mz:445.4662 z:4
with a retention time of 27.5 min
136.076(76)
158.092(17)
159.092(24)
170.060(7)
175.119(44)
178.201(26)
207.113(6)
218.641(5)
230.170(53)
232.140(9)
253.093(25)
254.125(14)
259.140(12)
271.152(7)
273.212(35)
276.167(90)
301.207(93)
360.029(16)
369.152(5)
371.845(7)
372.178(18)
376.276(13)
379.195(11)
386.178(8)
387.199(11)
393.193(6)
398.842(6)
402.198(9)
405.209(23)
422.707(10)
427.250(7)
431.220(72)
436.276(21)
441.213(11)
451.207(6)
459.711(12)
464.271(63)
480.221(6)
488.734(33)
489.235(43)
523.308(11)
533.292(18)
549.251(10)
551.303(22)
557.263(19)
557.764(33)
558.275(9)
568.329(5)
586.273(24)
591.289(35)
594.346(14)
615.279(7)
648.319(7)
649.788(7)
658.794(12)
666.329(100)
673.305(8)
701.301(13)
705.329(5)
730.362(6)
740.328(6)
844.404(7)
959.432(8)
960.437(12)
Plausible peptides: {"(tmt)-AYSDHDNRWETR": "99%"}
PTMs: a TMT 6/10/11-plex tag on the N-terminus
Elemental formula: C73[13C]4H112N23[15N]O25
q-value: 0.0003
Protein match: Coiled-coil domain-containing protein 9 (Ccdc9, Q8VC31)
Residues: 358-369
Taxon: Mus musculus
Measured neutral mass: 1777.836 Da
Stretches of unproven order: N7-R8
Ions assigned: 175.119: y1, 276.167: y2, 405.209: y3, 591.289: y4, 431.220: y6 2+, 488.734: y7 2+, 557.263: y8 2+, 371.845: y8 3+, 301.207: b1, 464.271: b2, 551.303: b3, 666.329: b4, 402.198: b5 2+, 459.711: b6 2+, 158.092: y1-NH3, 259.140: y2-NH3, 387.199: y3-H2O, 730.362: y5-NH3, 844.404: y6-NH3, 422.707: y6-NH3 2+, 959.432: y7-NH3, 480.221: y7-NH3 2+, 533.292: b3-H2O, 648.319: b4-H2O, 393.193: b5-H2O 2+, 586.273: b8-NH3 2+, 273.212: a1, 436.276: a2, 523.308: a3, 441.213: p-NH3 4+, 253.093: int DH, 271.152: int NR, 386.178: int DNR, 136.076: Y immonium, 159.092: W immonium, 230.170: tag ion

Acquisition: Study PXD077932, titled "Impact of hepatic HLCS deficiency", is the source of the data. Biological source: Mus musculus. The sample: run type: fraction series; material: liver; genotype: Hlcs floxed; time: 24 h fasted; tmt mix: eGFP-injected control and iCre-injected Hlcs liver knockout; fraction: 10. Digestion of the proteins employed trypsin. The spectra come from Orbitrap Fusion Lumos, and fragmentation was by HCD.